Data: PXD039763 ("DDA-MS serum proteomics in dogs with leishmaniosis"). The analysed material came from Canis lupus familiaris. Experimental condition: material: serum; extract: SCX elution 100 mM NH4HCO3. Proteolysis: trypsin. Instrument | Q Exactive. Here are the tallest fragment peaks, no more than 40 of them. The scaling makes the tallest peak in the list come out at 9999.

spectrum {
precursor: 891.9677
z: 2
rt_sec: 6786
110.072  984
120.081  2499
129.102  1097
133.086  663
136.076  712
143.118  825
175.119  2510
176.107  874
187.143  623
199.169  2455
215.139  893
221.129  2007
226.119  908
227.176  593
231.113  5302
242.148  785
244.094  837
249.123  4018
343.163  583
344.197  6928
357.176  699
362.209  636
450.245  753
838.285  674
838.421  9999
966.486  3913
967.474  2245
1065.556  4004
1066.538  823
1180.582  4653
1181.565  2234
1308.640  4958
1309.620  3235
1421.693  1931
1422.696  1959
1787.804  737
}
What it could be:
* FTIIQDVQPQYQFR	confident
Modifications: none
Elemental formula: C83H123N21O23
Share of listed intensity explained: 79%
Backbone bonds with an ion: 9 of 13
Neutral mass: 1781.921 Da
Residues the ladder does not order: F1-T2, P9-Y11, Q12-F13
Matched peaks:
175.12  y1
450.25  y3
838.42  y6
966.49  y7
1065.56  y8
1180.58  y9
1308.64  y10
1421.69  y11
249.12  b2
362.21  b3
231.11  b2-H2O
344.20  b3-H2O
221.13  a2
187.14  internal TI-CO
215.14  internal TI
226.12  internal QP
227.18  internal II
242.15  internal IQ
244.09  internal QD
343.16  internal QDV
357.18  internal IQD
120.08  imm F
136.08  imm Y
1422.70  y11 isotope